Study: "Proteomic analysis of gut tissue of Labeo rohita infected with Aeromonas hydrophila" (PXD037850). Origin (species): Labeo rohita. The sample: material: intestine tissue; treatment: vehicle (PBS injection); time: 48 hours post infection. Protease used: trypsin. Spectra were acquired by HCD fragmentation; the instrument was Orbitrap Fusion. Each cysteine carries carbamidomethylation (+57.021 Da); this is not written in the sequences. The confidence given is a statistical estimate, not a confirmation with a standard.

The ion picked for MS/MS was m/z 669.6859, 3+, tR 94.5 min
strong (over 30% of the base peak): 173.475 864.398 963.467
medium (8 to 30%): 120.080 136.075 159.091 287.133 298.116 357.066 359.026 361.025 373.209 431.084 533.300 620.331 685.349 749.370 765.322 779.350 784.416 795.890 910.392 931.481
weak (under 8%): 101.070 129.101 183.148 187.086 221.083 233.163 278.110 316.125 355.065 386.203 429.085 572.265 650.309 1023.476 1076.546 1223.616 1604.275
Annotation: y5 = 533.30 | y6 +S = 620.33 | y7 +E = 749.37 | y8 +D = 864.40 | y9 +V = 963.47 | y10 +I = 1076.55 | y11 +F = 1223.62 | b3 +SAQ = 287.13 | b4 +V = 386.20 | b6 +AD = 572.27 | b7 +I = 685.35 | b8 +V = 784.42 | b9 +F = 931.48 | Imm-Q = 101.07 | Imm-F = 120.08
Assignment: SAQVADIVFIVDESGSITR
P(correct): 0.99
Other candidates: -
Modifications: none | Molecular formula: C87H143N23O31 | Mass error: +1.9 ppm | Cleavages seen: 11 of 18 | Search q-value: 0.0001 | Source protein: Collagen alpha-6(VI) chain (H4Q32_017381, A0ABQ8LZM1) | Species: Labeo rohita